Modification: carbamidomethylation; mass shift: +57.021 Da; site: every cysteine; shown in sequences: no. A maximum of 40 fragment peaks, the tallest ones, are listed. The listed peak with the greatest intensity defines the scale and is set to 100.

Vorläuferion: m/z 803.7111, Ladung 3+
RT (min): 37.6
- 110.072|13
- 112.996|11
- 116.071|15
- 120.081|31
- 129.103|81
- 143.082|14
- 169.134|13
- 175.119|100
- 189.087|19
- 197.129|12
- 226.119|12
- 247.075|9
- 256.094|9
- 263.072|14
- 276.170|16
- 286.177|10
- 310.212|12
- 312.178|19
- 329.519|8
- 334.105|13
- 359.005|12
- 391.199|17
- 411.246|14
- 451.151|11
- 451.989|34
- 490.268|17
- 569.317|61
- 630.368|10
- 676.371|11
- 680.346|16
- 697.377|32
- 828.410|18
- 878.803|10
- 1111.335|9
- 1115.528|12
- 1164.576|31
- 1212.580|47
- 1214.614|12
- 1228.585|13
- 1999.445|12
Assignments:
175.119 → y1 +R
312.178 → y2 +H
411.246 → y3 +V
569.317 → y5 +GT
697.377 → y6 +Q
828.410 → y7 +M
1115.528 → y10 +TGE
1212.580 → y11 +P
189.087 → b2 +ST
451.151 → b4 +M(ox)D
680.346 → y6-NH3
263.072 → int(M(ox)D)
276.170 → int(FK)
286.177 → int(SVV)
334.105 → int(M(ox)DA)
391.199 → int(FKD)
490.268 → int(VFKD)
110.072 → H immonium
120.081 → F immonium
Candidates, best first: {"STM(ox)DASVVFKDPTGEMQGTVHR": 0.90}
PTMs: oxidation on M3; Explained intensity: 58%; Bond coverage: 10 of 21; Protein match: Homologous recombination OB-fold protein (HROB, Q8N3J3); Protein positions: 508-529; Precursor neutral mass: 2408.111 Da

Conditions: Sample species: Homo sapiens. Digest: trypsin. Peptide fragmentation: HCD.